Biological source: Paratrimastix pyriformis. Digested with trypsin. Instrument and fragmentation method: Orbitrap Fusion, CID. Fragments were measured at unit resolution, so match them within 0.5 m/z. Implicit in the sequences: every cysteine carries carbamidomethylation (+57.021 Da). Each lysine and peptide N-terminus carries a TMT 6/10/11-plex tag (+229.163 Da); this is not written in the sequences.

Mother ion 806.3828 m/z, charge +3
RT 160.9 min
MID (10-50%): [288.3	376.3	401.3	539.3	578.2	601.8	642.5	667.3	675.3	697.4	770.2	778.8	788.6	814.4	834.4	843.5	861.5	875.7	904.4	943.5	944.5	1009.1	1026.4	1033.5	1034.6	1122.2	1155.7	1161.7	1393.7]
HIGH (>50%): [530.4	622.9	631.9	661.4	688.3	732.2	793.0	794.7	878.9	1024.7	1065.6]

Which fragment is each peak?
| m/z | ion |
|---|---|
| 288.3 | y2 +LR |
| 401.3 | y3 +I |
| 530.4 | y4 +E |
| 661.4 | y5 +M |
| 861.5 | y7 +EA |
| 1155.7 | y9 +MY |
| 578.2 | y9++ |
| 904.4 | b6 |
| 1033.5 | b7 +E |
| 631.9 | b9++ +QT |
| 1393.7 | b10 +M |
| 697.4 | b10++ |
| 778.8 | b11++ +Y |
| 843.5 | b12++ +E |
| 878.9 | b13++ +A |
| 944.5 | b14++ +M |
| 1009.1 | b15++ +E |
| 1065.6 | b16++ +I |
| 1122.2 | b17++ +L |
| 622.9 | b9-H2O++ |
| 688.3 | b10-H2O++ |
| 834.4 | b12-H2O++ |

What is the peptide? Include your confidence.
TDGNWTEQTMYEAMEILR
Est. probability: 99%

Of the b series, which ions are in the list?
b6, b7, b9, b10, b11, b12, b13, b14, b15, b16 and b17.